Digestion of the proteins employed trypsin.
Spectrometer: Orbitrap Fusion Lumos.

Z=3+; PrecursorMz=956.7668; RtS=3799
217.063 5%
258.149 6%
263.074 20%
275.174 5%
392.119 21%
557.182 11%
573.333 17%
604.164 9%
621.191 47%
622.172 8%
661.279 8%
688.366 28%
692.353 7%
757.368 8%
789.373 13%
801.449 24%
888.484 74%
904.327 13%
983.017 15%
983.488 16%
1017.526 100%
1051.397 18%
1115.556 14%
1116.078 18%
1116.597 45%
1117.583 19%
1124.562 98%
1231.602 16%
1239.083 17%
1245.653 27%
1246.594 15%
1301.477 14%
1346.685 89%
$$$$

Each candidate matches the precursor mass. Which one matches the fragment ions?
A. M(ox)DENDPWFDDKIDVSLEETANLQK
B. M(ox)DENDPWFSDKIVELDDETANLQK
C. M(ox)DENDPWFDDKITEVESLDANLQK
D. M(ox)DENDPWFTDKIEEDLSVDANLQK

Best fit: C
b and y ions with a match: 10 for A, 9 for B, 16 for C and 11 for D.

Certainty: 0.99
Fragment ions: 258.149 y(2)-NH3 | 263.074 b(2) | 275.174 y(2) | 392.119 b(3) | 573.333 y(5) | 604.164 b(5)-NH3 | 621.191 b(5) | 688.366 y(6) | 801.449 y(7) | 888.484 y(8) | 904.327 b(7) | 983.017 y(17)++ | 1017.526 y(9) | 1051.397 b(8) | 1115.556 y(19)-H2O++ | 1116.597 y(10) | 1124.562 y(19)++ | 1239.083 y(21)++ | 1245.653 y(11) | 1346.685 y(12)